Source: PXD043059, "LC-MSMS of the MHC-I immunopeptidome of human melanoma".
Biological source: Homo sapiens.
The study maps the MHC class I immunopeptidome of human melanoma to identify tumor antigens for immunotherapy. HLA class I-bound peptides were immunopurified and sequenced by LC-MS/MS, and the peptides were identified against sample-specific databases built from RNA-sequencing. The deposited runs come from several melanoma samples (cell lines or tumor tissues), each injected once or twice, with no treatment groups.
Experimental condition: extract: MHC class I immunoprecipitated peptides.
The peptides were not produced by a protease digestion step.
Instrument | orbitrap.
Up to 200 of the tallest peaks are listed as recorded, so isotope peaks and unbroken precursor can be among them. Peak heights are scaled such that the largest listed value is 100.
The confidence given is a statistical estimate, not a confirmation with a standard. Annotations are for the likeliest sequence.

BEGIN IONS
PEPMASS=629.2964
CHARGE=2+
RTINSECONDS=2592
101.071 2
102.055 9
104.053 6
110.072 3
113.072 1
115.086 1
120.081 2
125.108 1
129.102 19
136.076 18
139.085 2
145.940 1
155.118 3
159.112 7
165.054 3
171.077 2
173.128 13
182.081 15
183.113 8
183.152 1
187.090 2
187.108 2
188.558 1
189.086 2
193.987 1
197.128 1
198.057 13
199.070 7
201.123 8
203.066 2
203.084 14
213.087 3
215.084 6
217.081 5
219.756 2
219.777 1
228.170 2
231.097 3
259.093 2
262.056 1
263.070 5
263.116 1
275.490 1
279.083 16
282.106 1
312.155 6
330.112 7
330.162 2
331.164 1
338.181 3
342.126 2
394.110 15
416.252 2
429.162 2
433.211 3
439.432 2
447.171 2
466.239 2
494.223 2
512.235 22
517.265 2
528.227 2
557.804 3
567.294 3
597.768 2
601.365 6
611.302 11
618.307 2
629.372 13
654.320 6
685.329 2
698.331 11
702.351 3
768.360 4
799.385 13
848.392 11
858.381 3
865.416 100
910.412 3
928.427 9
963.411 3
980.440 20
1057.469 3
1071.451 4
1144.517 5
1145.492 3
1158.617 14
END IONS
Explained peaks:
  182.08 y1 +Y
  512.24 y4 +KSD
  611.30 y5 +V
  698.33 y6 +S
  799.39 y7 +T
  928.43 y8 +E
  1057.47 y9 +E
  201.12 b2 +LS
  330.16 b3 +E
  494.22 y4-H2O
  910.41 y8-H2O
  183.11 b2-H2O
  312.16 b3-H2O
  173.13 a2
  331.16 int. KSD
  416.25 int. TSVK
  447.17 int. SEET
  102.06 Imm-E
  136.08 Imm-Y
Peptide: LSEETSVKSDY
Confidence: 99%
Precursor error: +0.8 ppm
Matched intensity: 28%
Backbone bonds with an ion: 7 of 10
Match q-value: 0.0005
Measured neutral mass: 1256.578 Da
Order taken from the database: L1-S2, K8-D10
Apparently also in the isolation window: M(ox)MDPNSTQRY [z=2] - b2 279.08, y2 338.18, b3 394.11, y3 466.24, y5 654.32, y6 768.36, y7 865.42, y8 980.44